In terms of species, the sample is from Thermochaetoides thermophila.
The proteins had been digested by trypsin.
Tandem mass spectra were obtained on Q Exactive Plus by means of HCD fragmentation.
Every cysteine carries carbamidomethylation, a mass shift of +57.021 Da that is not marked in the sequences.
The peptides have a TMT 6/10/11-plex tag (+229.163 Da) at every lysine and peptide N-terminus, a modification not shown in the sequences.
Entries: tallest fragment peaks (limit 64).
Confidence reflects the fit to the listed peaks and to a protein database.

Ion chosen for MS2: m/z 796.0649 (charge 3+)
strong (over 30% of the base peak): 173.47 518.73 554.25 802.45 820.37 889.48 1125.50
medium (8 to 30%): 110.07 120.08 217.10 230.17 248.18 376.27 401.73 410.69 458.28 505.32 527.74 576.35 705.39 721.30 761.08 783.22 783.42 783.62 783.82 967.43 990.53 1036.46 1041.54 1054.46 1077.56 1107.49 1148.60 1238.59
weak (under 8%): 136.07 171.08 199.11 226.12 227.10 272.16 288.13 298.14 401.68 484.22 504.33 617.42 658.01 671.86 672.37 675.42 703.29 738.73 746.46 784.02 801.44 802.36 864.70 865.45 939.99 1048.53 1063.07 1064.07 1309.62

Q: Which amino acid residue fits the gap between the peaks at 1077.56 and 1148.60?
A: Delta = 71.04; match: alanine (A) (residue mass 71.04).

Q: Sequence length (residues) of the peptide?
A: Residues: 18.

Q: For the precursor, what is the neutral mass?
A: By the relation M = (m/z − 1.00728) × 3, M is 2385.173 Da.

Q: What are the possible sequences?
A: CDESVFSALASTSPEAEK (secure)

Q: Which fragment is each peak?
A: 120.08 (Imm-F), 199.11 (internal PE-CO), 227.10 (internal PE), 230.17 (intact tag), 272.16 (internal SAL), 298.14 (internal PEA), 376.27 (y1), 401.73 (y5 2+), 505.32 (y2), 576.35 (y3), 703.29 (b4-H2O), 705.39 (y4), 721.30 (b4), 802.36 (b5-H2O), 802.45 (y5), 820.37 (b5), 889.48 (y6), 967.43 (b6), 990.53 (y7), 1036.46 (b7-H2O), 1054.46 (b7), 1077.56 (y8), 1107.49 (b8-H2O), 1125.50 (b8), 1148.60 (y9), 1238.59 (b9), 1309.62 (b10)

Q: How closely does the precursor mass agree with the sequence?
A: We calculate m/z 796.0665, so the error is -2.0 ppm.